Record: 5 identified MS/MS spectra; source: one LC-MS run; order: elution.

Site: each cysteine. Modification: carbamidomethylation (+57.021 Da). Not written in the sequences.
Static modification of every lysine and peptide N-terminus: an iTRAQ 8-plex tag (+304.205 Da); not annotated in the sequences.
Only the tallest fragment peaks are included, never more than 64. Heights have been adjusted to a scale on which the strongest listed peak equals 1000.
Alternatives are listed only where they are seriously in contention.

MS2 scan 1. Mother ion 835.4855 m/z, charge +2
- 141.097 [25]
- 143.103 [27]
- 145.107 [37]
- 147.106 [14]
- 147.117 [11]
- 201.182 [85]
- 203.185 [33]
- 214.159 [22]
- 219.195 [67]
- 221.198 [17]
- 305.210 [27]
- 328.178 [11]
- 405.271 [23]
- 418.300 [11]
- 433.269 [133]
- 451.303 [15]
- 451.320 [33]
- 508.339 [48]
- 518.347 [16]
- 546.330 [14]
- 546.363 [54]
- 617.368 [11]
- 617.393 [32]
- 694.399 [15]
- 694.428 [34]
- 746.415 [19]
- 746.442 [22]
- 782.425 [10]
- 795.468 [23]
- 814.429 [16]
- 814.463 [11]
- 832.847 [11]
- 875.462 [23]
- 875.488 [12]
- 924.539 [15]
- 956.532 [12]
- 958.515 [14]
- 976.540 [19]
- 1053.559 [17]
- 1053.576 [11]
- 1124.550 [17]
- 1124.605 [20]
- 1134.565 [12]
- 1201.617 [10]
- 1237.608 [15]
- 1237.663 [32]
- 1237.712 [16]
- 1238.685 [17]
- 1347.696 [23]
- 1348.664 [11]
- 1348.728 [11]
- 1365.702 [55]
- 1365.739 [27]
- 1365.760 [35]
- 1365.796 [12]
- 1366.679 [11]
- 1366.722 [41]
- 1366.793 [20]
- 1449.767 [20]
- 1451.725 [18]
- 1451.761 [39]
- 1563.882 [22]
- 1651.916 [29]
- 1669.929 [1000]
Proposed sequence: QLAEETWGK
ID confidence: 99%
Other possibilities: none close
Annotation:
- 141.097 [25] <?>
- 143.103 [27] <?>
- 145.107 [37] <?>
- 147.106 [14] <?>
- 147.117 [11] <?>
- 201.182 [85] <?>
- 203.185 [33] <?>
- 214.159 [22] <?>
- 219.195 [67] <?>
- 221.198 [17] <?>
- 305.210 [27] <?>
- 328.178 [11] <?>
- 405.271 [23] <a1>
- 418.300 [11] <?>
- 433.269 [133] <b1>
- 451.303 [15] <?>
- 451.320 [33] <y1>
- 508.339 [48] <y2>
- 518.347 [16] <?>
- 546.330 [14] <?>
- 546.363 [54] <b2>
- 617.368 [11] <?>
- 617.393 [32] <b3>
- 694.399 [15] <?>
- 694.428 [34] <y3>
- 746.415 [19] <?>
- 746.442 [22] <b4>
- 782.425 [10] <?>
- 795.468 [23] <y4>
- 814.429 [16] <?>
- 814.463 [11] <?>
- 832.847 [11] <?>
- 875.462 [23] <?>
- 875.488 [12] <b5>
- 924.539 [15] <?>
- 956.532 [12] <?>
- 958.515 [14] <b6-H2O>
- 976.540 [19] <b6>
- 1053.559 [17] <y6>
- 1053.576 [11] <?>
- 1124.550 [17] <?>
- 1124.605 [20] <y7>
- 1134.565 [12] <?>
- 1201.617 [10] <b8-H2O>
- 1237.608 [15] <?>
- 1237.663 [32] <y8>
- 1237.712 [16] <?>
- 1238.685 [17] <?>
- 1347.696 [23] <?>
- 1348.664 [11] <?>
- 1348.728 [11] <?>
- 1365.702 [55] <?>
- 1365.739 [27] <?>
- 1365.760 [35] <?>
- 1365.796 [12] <?>
- 1366.679 [11] <?>
- 1366.722 [41] <?>
- 1366.793 [20] <?>
- 1449.767 [20] <?>
- 1451.725 [18] <?>
- 1451.761 [39] <?>
- 1563.882 [22] <?>
- 1651.916 [29] <?>
- 1669.929 [1000] <?>

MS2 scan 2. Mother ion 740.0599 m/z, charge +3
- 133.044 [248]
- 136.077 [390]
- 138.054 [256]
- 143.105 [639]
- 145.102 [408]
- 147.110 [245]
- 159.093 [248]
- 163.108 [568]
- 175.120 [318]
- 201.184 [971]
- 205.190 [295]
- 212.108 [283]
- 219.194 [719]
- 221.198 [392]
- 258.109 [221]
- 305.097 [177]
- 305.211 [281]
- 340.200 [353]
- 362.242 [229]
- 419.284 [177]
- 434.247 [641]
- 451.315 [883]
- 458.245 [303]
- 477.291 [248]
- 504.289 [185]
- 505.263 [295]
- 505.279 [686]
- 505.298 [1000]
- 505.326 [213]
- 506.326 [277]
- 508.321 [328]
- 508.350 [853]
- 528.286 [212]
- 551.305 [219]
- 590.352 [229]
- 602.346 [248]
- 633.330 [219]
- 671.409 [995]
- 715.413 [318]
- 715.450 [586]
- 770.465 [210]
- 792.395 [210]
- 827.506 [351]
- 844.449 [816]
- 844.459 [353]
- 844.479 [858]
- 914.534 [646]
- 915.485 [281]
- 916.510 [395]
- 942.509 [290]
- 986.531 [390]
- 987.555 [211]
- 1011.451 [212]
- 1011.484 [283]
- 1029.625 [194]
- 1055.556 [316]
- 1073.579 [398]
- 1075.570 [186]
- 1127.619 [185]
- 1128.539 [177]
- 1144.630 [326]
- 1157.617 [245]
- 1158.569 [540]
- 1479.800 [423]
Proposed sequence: EAPLEAASACSGVYGK
ID confidence: 99%
Other possibilities: none close
Annotation:
- 133.044 [248] <imm. C(cam)>
- 136.077 [390] <imm. Y>
- 138.054 [256] <?>
- 143.105 [639] <?>
- 145.102 [408] <?>
- 147.110 [245] <?>
- 159.093 [248] <?>
- 163.108 [568] <?>
- 175.120 [318] <?>
- 201.184 [971] <?>
- 205.190 [295] <?>
- 212.108 [283] <?>
- 219.194 [719] <?>
- 221.198 [392] <?>
- 258.109 [221] <?>
- 305.097 [177] <?>
- 305.211 [281] <?>
- 340.200 [353] <?>
- 362.242 [229] <?>
- 419.284 [177] <?>
- 434.247 [641] <b1>
- 451.315 [883] <y1>
- 458.245 [303] <?>
- 477.291 [248] <a2>
- 504.289 [185] <?>
- 505.263 [295] <?>
- 505.279 [686] <?>
- 505.298 [1000] <b2>
- 505.326 [213] <?>
- 506.326 [277] <?>
- 508.321 [328] <?>
- 508.350 [853] <y2>
- 528.286 [212] <?>
- 551.305 [219] <?>
- 590.352 [229] <?>
- 602.346 [248] <b3>
- 633.330 [219] <?>
- 671.409 [995] <y3>
- 715.413 [318] <?>
- 715.450 [586] <?>
- 770.465 [210] <y4>
- 792.395 [210] <?>
- 827.506 [351] <y5>
- 844.449 [816] <?>
- 844.459 [353] <?>
- 844.479 [858] <b5>
- 914.534 [646] <y6>
- 915.485 [281] <?>
- 916.510 [395] <?>
- 942.509 [290] <?>
- 986.531 [390] <b7>
- 987.555 [211] <?>
- 1011.451 [212] <?>
- 1011.484 [283] <?>
- 1029.625 [194] <?>
- 1055.556 [316] <b8-H2O>
- 1073.579 [398] <b8>
- 1075.570 [186] <?>
- 1127.619 [185] <?>
- 1128.539 [177] <?>
- 1144.630 [326] <b9>
- 1157.617 [245] <?>
- 1158.569 [540] <?>
- 1479.800 [423] <?>

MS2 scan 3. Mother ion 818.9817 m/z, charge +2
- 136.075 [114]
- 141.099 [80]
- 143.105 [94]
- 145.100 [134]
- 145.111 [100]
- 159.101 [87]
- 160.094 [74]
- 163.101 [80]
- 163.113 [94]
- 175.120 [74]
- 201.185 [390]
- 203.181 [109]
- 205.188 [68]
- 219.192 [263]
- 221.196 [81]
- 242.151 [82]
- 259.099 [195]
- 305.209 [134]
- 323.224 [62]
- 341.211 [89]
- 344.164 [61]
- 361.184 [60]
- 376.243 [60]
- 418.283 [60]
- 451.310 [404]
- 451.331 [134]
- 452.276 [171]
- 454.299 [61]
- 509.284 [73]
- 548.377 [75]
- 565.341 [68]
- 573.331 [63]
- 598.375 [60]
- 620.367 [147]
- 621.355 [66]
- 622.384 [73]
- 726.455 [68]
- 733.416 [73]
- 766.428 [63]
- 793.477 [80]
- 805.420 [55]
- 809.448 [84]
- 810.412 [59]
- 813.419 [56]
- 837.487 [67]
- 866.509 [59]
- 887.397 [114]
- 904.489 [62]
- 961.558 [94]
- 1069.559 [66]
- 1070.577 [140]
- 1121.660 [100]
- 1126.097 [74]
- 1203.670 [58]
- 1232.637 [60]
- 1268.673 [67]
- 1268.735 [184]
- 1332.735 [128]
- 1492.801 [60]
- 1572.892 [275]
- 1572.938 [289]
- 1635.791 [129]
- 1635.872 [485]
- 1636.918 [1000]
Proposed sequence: FGLM[+15.9949]AAQFK
ID confidence: 90%
Other possibilities: none close
Annotation:
- 136.075 [114] <?>
- 141.099 [80] <?>
- 143.105 [94] <?>
- 145.100 [134] <?>
- 145.111 [100] <?>
- 159.101 [87] <?>
- 160.094 [74] <?>
- 163.101 [80] <?>
- 163.113 [94] <?>
- 175.120 [74] <?>
- 201.185 [390] <?>
- 203.181 [109] <?>
- 205.188 [68] <?>
- 219.192 [263] <?>
- 221.196 [81] <?>
- 242.151 [82] <?>
- 259.099 [195] <?>
- 305.209 [134] <intact tag>
- 323.224 [62] <?>
- 341.211 [89] <?>
- 344.164 [61] <?>
- 361.184 [60] <?>
- 376.243 [60] <?>
- 418.283 [60] <?>
- 451.310 [404] <y1>
- 451.331 [134] <?>
- 452.276 [171] <b1>
- 454.299 [61] <?>
- 509.284 [73] <?>
- 548.377 [75] <?>
- 565.341 [68] <?>
- 573.331 [63] <?>
- 598.375 [60] <y2>
- 620.367 [147] <?>
- 621.355 [66] <?>
- 622.384 [73] <b3>
- 726.455 [68] <y3>
- 733.416 [73] <?>
- 766.428 [63] <?>
- 793.477 [80] <?>
- 805.420 [55] <?>
- 809.448 [84] <?>
- 810.412 [59] <?>
- 813.419 [56] <?>
- 837.487 [67] <?>
- 866.509 [59] <?>
- 887.397 [114] <?>
- 904.489 [62] <?>
- 961.558 [94] <?>
- 1069.559 [66] <?>
- 1070.577 [140] <?>
- 1121.660 [100] <?>
- 1126.097 [74] <?>
- 1203.670 [58] <?>
- 1232.637 [60] <?>
- 1268.673 [67] <?>
- 1268.735 [184] <?>
- 1332.735 [128] <?>
- 1492.801 [60] <?>
- 1572.892 [275] <?>
- 1572.938 [289] <?>
- 1635.791 [129] <?>
- 1635.872 [485] <?>
- 1636.918 [1000] <precursor>

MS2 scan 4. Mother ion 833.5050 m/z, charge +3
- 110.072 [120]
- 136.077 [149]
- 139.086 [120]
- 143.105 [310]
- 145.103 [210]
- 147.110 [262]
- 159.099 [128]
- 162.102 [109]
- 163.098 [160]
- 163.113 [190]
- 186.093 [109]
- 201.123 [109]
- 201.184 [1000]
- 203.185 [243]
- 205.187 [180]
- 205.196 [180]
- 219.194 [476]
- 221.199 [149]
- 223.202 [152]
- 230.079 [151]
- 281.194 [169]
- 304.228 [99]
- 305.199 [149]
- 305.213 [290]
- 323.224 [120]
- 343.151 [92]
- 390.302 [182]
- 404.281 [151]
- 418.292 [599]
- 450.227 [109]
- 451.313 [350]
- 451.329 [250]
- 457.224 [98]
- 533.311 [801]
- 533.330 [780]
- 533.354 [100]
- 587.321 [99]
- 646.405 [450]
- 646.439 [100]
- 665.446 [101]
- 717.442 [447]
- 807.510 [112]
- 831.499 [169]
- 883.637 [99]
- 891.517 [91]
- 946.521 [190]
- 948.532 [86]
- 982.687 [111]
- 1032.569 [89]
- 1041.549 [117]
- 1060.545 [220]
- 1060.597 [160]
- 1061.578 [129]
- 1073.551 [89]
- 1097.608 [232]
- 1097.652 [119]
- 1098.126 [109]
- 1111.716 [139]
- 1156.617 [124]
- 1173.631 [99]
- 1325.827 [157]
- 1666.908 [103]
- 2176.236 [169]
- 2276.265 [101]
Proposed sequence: IDIANDNLVDEVKK
ID confidence: 99%
Other possibilities: none close
Annotation:
- 110.072 [120] <?>
- 136.077 [149] <?>
- 139.086 [120] <?>
- 143.105 [310] <?>
- 145.103 [210] <?>
- 147.110 [262] <?>
- 159.099 [128] <?>
- 162.102 [109] <?>
- 163.098 [160] <?>
- 163.113 [190] <?>
- 186.093 [109] <?>
- 201.123 [109] <?>
- 201.184 [1000] <?>
- 203.185 [243] <?>
- 205.187 [180] <?>
- 205.196 [180] <?>
- 219.194 [476] <?>
- 221.199 [149] <?>
- 223.202 [152] <?>
- 230.079 [151] <?>
- 281.194 [169] <?>
- 304.228 [99] <?>
- 305.199 [149] <?>
- 305.213 [290] <intact tag>
- 323.224 [120] <?>
- 343.151 [92] <?>
- 390.302 [182] <a1>
- 404.281 [151] <?>
- 418.292 [599] <b1>
- 450.227 [109] <?>
- 451.313 [350] <y1>
- 451.329 [250] <?>
- 457.224 [98] <?>
- 533.311 [801] <?>
- 533.330 [780] <b2>
- 533.354 [100] <?>
- 587.321 [99] <?>
- 646.405 [450] <b3>
- 646.439 [100] <?>
- 665.446 [101] <?>
- 717.442 [447] <b4>
- 807.510 [112] <?>
- 831.499 [169] <b5>
- 883.637 [99] <?>
- 891.517 [91] <y10 2+>
- 946.521 [190] <b6>
- 948.532 [86] <?>
- 982.687 [111] <y3>
- 1032.569 [89] <y13-NH3 2+>
- 1041.549 [117] <?>
- 1060.545 [220] <b7>
- 1060.597 [160] <?>
- 1061.578 [129] <?>
- 1073.551 [89] <?>
- 1097.608 [232] <?>
- 1097.652 [119] <?>
- 1098.126 [109] <?>
- 1111.716 [139] <y4>
- 1156.617 [124] <b8-NH3>
- 1173.631 [99] <b8>
- 1325.827 [157] <y6>
- 1666.908 [103] <?>
- 2176.236 [169] <?>
- 2276.265 [101] <?>

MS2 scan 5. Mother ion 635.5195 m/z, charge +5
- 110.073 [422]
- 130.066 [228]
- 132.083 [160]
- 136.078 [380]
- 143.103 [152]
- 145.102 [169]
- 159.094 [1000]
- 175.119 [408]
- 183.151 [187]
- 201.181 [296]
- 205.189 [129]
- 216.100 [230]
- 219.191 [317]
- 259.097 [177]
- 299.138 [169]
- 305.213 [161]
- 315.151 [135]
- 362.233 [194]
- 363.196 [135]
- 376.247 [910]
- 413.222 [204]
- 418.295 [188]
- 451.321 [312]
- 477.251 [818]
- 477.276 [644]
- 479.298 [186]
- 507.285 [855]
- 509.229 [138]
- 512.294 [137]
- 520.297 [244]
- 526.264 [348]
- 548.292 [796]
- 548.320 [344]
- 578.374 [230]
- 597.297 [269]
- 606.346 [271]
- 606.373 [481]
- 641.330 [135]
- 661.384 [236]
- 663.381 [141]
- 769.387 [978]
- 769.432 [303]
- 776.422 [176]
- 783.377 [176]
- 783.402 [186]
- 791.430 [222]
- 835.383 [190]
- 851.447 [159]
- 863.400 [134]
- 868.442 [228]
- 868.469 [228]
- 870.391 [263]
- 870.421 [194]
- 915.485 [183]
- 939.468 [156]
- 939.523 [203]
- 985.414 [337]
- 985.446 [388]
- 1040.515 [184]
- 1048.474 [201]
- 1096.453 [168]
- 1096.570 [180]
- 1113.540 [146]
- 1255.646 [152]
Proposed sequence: GDALNASYYHVVNPLTNTAVGAEVTHR
ID confidence: 90%
Other possibilities: none close
Annotation:
- 110.073 [422] <imm. H>
- 130.066 [228] <?>
- 132.083 [160] <?>
- 136.078 [380] <imm. Y>
- 143.103 [152] <?>
- 145.102 [169] <?>
- 159.094 [1000] <?>
- 175.119 [408] <y1>
- 183.151 [187] <?>
- 201.181 [296] <?>
- 205.189 [129] <?>
- 216.100 [230] <?>
- 219.191 [317] <?>
- 259.097 [177] <?>
- 299.138 [169] <?>
- 305.213 [161] <intact tag>
- 315.151 [135] <?>
- 362.233 [194] <b1>
- 363.196 [135] <?>
- 376.247 [910] <?>
- 413.222 [204] <y3>
- 418.295 [188] <?>
- 451.321 [312] <?>
- 477.251 [818] <?>
- 477.276 [644] <?>
- 479.298 [186] <?>
- 507.285 [855] <?>
- 509.229 [138] <?>
- 512.294 [137] <y4>
- 520.297 [244] <a3>
- 526.264 [348] <?>
- 548.292 [796] <b3>
- 548.320 [344] <?>
- 578.374 [230] <?>
- 597.297 [269] <?>
- 606.346 [271] <?>
- 606.373 [481] <?>
- 641.330 [135] <y5>
- 661.384 [236] <b4>
- 663.381 [141] <?>
- 769.387 [978] <y7>
- 769.432 [303] <?>
- 776.422 [176] <?>
- 783.377 [176] <?>
- 783.402 [186] <?>
- 791.430 [222] <?>
- 835.383 [190] <?>
- 851.447 [159] <y8-NH3>
- 863.400 [134] <?>
- 868.442 [228] <?>
- 868.469 [228] <y8>
- 870.391 [263] <?>
- 870.421 [194] <?>
- 915.485 [183] <b7-H2O>
- 939.468 [156] <?>
- 939.523 [203] <?>
- 985.414 [337] <?>
- 985.446 [388] <?>
- 1040.515 [184] <?>
- 1048.474 [201] <?>
- 1096.453 [168] <?>
- 1096.570 [180] <b8>
- 1113.540 [146] <?>
- 1255.646 [152] <y12>

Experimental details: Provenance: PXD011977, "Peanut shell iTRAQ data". Derived from Arachis hypogaea. Sample conditions: run type: fraction series; material: shell; extract: high-pH reversed-phase peptide fraction; itraq channels: mixed treatment conditions. Digestion of the proteins employed trypsin. Instrument = TripleTOF 5600.